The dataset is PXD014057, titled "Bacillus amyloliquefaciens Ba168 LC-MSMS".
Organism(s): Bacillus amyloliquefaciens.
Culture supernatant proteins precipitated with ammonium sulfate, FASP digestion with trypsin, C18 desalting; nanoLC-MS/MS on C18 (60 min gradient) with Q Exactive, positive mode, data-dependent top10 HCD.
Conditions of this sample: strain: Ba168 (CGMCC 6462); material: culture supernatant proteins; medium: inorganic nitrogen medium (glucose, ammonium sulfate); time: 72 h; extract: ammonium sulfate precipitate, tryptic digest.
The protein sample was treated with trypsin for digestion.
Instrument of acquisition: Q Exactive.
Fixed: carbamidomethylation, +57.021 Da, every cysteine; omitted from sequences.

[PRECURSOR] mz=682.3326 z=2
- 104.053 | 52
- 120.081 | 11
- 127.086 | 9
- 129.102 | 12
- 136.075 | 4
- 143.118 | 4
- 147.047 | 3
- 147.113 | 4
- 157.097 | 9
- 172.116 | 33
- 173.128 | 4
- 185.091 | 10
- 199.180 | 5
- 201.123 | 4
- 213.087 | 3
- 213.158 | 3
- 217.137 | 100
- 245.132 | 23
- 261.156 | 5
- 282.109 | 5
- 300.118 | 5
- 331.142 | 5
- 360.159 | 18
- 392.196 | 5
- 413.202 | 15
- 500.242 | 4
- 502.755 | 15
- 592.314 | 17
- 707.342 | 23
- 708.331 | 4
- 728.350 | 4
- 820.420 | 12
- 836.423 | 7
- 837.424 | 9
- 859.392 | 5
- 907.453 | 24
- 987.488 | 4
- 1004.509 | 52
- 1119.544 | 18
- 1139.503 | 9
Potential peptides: {"MLDPSIDSLMNK": "high"}
Elemental formula: C57H98N14O20S2; Theoretical neutral mass: 1362.6523 Da; Mass error: -1.2 ppm; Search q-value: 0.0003; Protein's organism: Bacillus amyloliquefaciens; Measured neutral mass: 1362.651 Da; Order not fixed by the main ion series: M1-L2
Fragment assignments: 217.137 (a2), 104.053 (imm. M), 1004.509 (y9), 907.453 (y8), 245.132 (b2), 707.342 (y6), 360.159 (b3), 1119.544 (y10), 592.314 (y5), 413.202 (int(LDPS)), 502.755 (y9++), 129.102 (y1-H2O), 820.420 (y7), 185.091 (int(PS)), 157.097 (int(PS-CO)), 261.156 (y2), 282.109 (int(DPS-H2O)), 859.392 (b8), 392.196 (y3), 300.118 (int(DPS)), 147.113 (y1), 201.123 (int(SI)), 173.128 (int(SI-CO)), 987.488 (y9-NH3), 213.087 (int(DP))